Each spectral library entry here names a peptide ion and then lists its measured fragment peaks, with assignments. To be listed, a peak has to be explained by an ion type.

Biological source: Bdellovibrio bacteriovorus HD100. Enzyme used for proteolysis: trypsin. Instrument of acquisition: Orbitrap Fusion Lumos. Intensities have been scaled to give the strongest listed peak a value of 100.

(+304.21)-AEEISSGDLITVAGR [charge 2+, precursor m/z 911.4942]
286.151, int 6 "y3-NH3"
303.177, int 5 "y3"
305.214, int 12 "whole tag"
348.256, int 10 "a1"
376.251, int 36 "b1"
503.293, int 17 "y5"
505.293, int 21 "b2"
606.339, int 10 "a3"
616.377, int 6 "y6"
634.336, int 48 "b3"
729.461, int 100 "y7"
747.422, int 37 "b4"
834.447, int 10 "b5"
901.507, int 15 "y9"
902.490, int 22 "p-H2O^2"
988.540, int 16 "y10"
1075.571, int 42 "y11"
1093.528, int 49 "b8"
1188.656, int 36 "y12"
1206.610, int 18 "b9"
1317.702, int 30 "y13"
1319.691, int 19 "b10"
1402.730, int 7 "b11-H2O"
1446.739, int 33 "y14"
Est. probability: 99%

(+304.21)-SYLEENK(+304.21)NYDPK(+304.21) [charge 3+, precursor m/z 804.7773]
305.214, int 7 "whole tag"
392.247, int 9 "b1"
451.320, int 7 "y1"
548.373, int 100 "y2"
555.310, int 6 "b2"
663.399, int 7 "y3"
668.397, int 6 "b3"
686.909, int 2 "y6^2"
736.916, int 6 "b7^2"
743.932, int 2 "y7^2"
793.931, int 5 "b8^2"
797.439, int 7 "b4"
798.774, int 4 "p-H2O^3"
808.449, int 3 "y8^2"
826.462, int 4 "y4"
924.475, int 2 "b10-NH3^2"
926.480, int 8 "b5"
929.514, int 2 "y10^2"
932.981, int 37 "b10^2"
940.505, int 5 "y5"
1011.044, int 2 "y11^2"
1040.523, int 4 "b6"
1864.955, int 7 "b10"
Est. probability: 99%

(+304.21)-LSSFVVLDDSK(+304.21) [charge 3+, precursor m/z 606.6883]
120.081, int 16 "F immonium"
201.123, int 3 "int. LD-CO"
229.118, int 4 "int. LD"
305.214, int 5 "whole tag"
328.187, int 2 "int. VLD"
344.145, int 3 "int. LDD"
418.299, int 11 "b1"
451.320, int 27 "y1"
505.330, int 7 "b2"
538.352, int 34 "y2"
574.352, int 13 "b3-H2O"
592.362, int 32 "b3"
653.379, int 31 "y3"
711.436, int 15 "a4"
721.420, int 11 "b4-H2O"
739.431, int 100 "b4"
750.393, int 8 "y4-H2O"
768.405, int 42 "y4"
810.499, int 7 "a5"
838.499, int 79 "b5"
863.481, int 3 "y5-H2O"
881.489, int 13 "y5"
909.578, int 2 "a6"
937.569, int 21 "b6"
980.561, int 4 "y6"
Est. probability: 99%